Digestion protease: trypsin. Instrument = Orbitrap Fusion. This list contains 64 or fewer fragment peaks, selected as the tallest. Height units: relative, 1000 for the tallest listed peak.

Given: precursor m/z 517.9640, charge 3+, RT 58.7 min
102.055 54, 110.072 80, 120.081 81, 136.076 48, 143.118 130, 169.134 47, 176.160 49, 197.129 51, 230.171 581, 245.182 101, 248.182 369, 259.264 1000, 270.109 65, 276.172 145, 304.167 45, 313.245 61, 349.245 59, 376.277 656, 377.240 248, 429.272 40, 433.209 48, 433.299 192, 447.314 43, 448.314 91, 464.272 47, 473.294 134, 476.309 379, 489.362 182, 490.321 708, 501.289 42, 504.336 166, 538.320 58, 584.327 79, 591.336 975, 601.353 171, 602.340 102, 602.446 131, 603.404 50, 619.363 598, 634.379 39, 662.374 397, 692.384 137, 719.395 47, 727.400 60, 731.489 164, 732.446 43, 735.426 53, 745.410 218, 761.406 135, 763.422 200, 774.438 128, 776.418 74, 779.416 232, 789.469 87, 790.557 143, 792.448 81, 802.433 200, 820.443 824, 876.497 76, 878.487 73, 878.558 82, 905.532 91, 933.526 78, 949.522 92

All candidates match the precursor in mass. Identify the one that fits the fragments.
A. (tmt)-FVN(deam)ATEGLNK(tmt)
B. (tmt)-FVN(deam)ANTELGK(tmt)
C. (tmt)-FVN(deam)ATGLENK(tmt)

C fits best.

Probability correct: 0.99
Ions assigned: 102.055 immonium E, 120.081 immonium F, 230.171 intact tag, 349.245 a1+, 376.277 y1+, 377.240 b1+, 448.314 a2+, 473.294 y2-NH3+, 476.309 b2+, 490.321 y2+, 591.336 b3+, 601.353 y3-H2O+, 602.340 y3-NH3+, 619.363 y3+, 634.379 a4+, 662.374 b4+, 732.446 y4+, 735.426 a5+, 745.410 b5-H2O+, 763.422 b5+, 789.469 y5+, 792.448 a6+, 802.433 b6-H2O+, 820.443 b6+, 905.532 a7+, 933.526 b7+